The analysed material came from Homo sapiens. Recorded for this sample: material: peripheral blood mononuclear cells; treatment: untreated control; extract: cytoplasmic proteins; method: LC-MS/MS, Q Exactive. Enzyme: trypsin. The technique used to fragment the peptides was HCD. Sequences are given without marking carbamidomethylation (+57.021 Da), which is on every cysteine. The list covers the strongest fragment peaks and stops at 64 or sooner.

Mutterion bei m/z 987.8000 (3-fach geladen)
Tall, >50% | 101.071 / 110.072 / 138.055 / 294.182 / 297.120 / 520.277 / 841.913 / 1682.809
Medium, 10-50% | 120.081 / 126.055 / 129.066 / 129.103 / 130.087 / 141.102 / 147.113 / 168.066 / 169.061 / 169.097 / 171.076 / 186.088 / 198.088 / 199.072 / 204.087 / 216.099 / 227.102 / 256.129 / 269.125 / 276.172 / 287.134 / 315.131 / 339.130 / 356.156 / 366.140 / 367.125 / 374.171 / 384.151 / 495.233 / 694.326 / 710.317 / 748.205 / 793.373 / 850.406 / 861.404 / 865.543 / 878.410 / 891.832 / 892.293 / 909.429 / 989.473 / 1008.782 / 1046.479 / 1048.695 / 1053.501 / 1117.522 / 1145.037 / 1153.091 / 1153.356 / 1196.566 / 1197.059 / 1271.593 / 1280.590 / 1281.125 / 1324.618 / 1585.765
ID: EGQSPASQAGTQHPPAQATAHSQSSPEFK (confidence 0.90)
PTMs: none
Monoisotopic mass: 2960.3649 Da
Precursor mass error: +4.5 ppm
Order not fixed by the main ion series: E1-Q3, P5-A6, S7-A9, G10-H13, P15-T19, S22-S25, P26-E27
Assigned peaks: 147.113 (y1); 294.182 (y2); 520.277 (y4); 909.429 (y8); 1046.479 (y9); 1117.522 (y10); 1585.765 (y15); 793.373 (y15^2); 1682.809 (y16); 841.913 (y16^2); 1053.501 (y20^2); 1196.566 (y23^2); 1280.590 (y25^2); 315.131 (b3); 129.103 (y1-H2O); 130.087 (y1-NH3); 276.172 (y2-H2O); 1271.593 (y12-H2O); 169.061 (b2-H2O); 297.120 (b3-H2O); 384.151 (b4-H2O); 287.134 (a3); 129.066 (internal-AG); 141.102 (internal-PA-CO); 169.097 (internal-PA); 186.088 (internal-GQ); 198.088 (internal-QS-H2O); 216.099 (internal-QS); 227.102 (internal-PE); 256.129 (internal-SPA); 374.171 (internal-PEF); 101.071 (imm. Q); 110.072 (imm. H); 120.081 (imm. F); 1197.059 (y23^2 M+1)